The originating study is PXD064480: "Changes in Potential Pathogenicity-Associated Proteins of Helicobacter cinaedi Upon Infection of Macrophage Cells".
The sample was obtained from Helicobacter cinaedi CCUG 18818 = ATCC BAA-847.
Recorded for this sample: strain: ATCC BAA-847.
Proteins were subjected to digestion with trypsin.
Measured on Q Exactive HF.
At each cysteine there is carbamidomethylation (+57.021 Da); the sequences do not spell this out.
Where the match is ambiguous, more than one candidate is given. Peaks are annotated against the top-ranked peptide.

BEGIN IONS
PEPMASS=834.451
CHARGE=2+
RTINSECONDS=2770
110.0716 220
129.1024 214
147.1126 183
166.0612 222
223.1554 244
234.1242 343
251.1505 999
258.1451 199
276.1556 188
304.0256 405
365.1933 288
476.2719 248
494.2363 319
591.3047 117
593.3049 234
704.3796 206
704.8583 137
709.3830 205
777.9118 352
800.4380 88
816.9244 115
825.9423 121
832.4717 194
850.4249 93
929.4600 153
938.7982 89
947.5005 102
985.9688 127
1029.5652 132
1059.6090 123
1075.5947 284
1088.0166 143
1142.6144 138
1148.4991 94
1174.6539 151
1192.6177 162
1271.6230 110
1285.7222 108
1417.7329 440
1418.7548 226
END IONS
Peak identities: b2 251.1505, y12 1417.7329, y13++ 777.9118, b4 494.2363, b3 365.1933, y9 1075.5947, y4 476.2719, a2 223.1554, b5 593.3049, H immonium 110.0716, y1-H2O 129.1024, y6 704.3796, y12++ 709.3830, y2-H2O 258.1451, y7 832.4717, y2 276.1556, y1 147.1126, b10 1192.6177, y10 1174.6539, b9-H2O 1059.6090, precursor-NH3++ 825.9423, y5 591.3047, y11-H2O 1285.7222, y8 947.5005
Assignment: LHNEVKDKLDSIEK - 99%
PTMs: none
Explained intensity: 69%
Protein: 2-methylcitrate dehydratase (prpD, A0AAI8MPE0)
Location: 307-320
Precursor neutral mass: 1666.887 Da
Residues the ladder does not order: S11-I12